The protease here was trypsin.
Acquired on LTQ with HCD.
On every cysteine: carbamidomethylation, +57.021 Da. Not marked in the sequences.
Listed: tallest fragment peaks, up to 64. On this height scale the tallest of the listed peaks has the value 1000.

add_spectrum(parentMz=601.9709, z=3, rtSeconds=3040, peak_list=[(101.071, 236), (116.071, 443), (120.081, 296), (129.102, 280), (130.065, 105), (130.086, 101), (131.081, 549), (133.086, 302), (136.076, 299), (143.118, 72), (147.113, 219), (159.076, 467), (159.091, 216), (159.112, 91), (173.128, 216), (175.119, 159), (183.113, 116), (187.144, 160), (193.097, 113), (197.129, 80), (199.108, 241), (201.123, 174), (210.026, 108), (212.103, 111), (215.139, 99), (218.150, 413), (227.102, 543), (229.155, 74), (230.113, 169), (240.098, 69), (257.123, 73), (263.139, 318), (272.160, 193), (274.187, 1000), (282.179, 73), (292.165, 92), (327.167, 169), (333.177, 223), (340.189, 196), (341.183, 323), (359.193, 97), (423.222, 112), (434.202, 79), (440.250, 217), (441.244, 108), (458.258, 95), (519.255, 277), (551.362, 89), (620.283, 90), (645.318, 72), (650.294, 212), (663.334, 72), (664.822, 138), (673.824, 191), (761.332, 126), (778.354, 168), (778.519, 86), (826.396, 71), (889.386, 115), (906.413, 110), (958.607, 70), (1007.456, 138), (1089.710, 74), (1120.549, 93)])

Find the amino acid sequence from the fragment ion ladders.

The uncharged mass of the precursor at m/z 601.9709 (3+) is 1802.891 Da.

y-ion series, C-terminus onward, starting at 19.018 (water plus a proton):
y1 147.113: +128.095 = K
y2 218.150: +71.037 = A
y3 333.177: +115.027 = D
y4 519.255: +186.078 = W
y5 650.294: +131.039 = M
y6 778.354: +128.060 = Q
y7 906.413: +128.059 = Q
y8 1007.456: +101.043 = T
y9 1120.549: +113.093 = L/I
From the last y ion to the whole peptide (MH+): 683.35 = a gap of unknown composition

b ions: N-terminus first, starting mass one proton (1.007):
b2 159.076: +158.069 = perhaps A + S, or G + T (order unknown)
b3 272.160: +113.084 = L/I
b4 359.193: +87.033 = S
b5 458.258: +99.065 = V

From b 458.258, y 1120.549 and the neutral mass: 226.10 = perhaps E + P (order unknown)

That gives [158.069]LSV[226.10]LTQQMWDAK; these steps do not settle the rest. Read L as L or I.

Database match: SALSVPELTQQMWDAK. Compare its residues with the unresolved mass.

SA weighs 158.069, for the gap of 158.069.
PE weighs 226.095, for the gap of 226.10.
Calculated mass 1802.887 Da; observed 1802.891 Da.

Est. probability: 0.99
Ions assigned:
* 147.113 = y1 +K
* 218.150 = y2 +A
* 333.177 = y3 +D
* 519.255 = y4 +W
* 650.294 = y5 +M
* 778.354 = y6 +Q
* 906.413 = y7 +Q
* 1007.456 = y8 +T
* 1120.549 = y9 +L
* 673.824 = y11++ +PE
* 159.076 = b2 +SA
* 272.160 = b3 +L
* 359.193 = b4 +S
* 458.258 = b5 +V
* 129.102 = y1-H2O
* 130.086 = y1-NH3
* 201.123 = y2-NH3
* 761.332 = y6-NH3
* 889.386 = y7-NH3
* 664.822 = y11-H2O++
* 341.183 = b4-H2O
* 440.250 = b5-H2O
* 131.081 = a2
* 187.144 = LT-CO internal
* 197.129 = VP internal
* 199.108 = PE-CO internal
* 212.103 = TQ-H2O internal
* 215.139 = LT internal
* 227.102 = PE internal
* 230.113 = TQ internal
* 257.123 = QQ internal
* 101.071 = immonium Q
* 159.091 = immonium W